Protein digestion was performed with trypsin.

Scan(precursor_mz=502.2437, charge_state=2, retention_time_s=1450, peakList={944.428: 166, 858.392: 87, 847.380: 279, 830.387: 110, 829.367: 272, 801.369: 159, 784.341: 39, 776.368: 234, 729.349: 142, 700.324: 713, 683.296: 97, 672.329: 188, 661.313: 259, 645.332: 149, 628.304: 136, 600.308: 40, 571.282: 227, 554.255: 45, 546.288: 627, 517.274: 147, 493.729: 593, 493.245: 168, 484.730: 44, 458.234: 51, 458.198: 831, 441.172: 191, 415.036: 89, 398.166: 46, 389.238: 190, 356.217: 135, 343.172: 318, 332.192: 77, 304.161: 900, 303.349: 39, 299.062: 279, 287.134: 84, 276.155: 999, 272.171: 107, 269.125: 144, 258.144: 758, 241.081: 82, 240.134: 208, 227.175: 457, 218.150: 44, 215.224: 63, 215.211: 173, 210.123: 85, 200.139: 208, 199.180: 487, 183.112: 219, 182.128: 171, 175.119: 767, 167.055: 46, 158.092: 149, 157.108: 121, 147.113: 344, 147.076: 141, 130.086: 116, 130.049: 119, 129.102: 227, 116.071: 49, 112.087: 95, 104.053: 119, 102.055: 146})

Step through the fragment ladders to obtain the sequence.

Precursor at m/z 502.2437 and 2+, hence neutral mass 1002.473 Da.

With water plus a proton (19.018) as the starting point, the y ladder from the C-terminus reads:
y1 175.119: +156.101 = R
y2 304.161: +129.042 = E
y4 546.288: +242.127 = a gap, perhaps E + L/I, or K + N
y5 661.313: +115.025 = D
y(n) 847.380: +186.067 = a gap, perhaps W, or A + D, or E + G
Subtract the last y ion from the whole peptide (MH+): 156.10 = R

b series read N-terminus first; origin at a proton (1.007):
b(n) 343.172: +342.165 = a gap, perhaps R + W
b(n) 458.198: +115.026 = D
b(n) 571.282: +113.084 = L/I
b(n) 700.324: +129.042 = E
b(n) 829.367: +129.043 = E
What remains between the final b ion and the whole peptide (MH+, less water)? 156.10 = R

Sequence with mass gaps: R<gap 186.067>DLEER. L stands for leucine or isoleucine, which have the same mass.

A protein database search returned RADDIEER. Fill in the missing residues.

186.067: AD, 186.064 by calculation
Whole peptide: calculated 1002.473 Da, measured 1002.473.

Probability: 99%
Fragment annotation: 304.161 (y2+), 458.198 (b4+), 175.119 (y1+), 700.324 (b6+), 546.288 (y4+), 493.729 (parent-NH3++), 343.172 (b3+), 847.380 (y7+), 829.367 (b7+), 661.313 (y5+), 571.282 (b5+), 441.172 (b4-NH3+), 672.329 (a6+), 801.369 (a7+), 158.092 (y1-NH3+), 102.055 (imm E), 157.108 (y1-H2O+), 683.296 (b6-NH3+), 112.087 (imm R-NH3), 287.134 (y2-NH3+), 554.255 (b5-NH3+)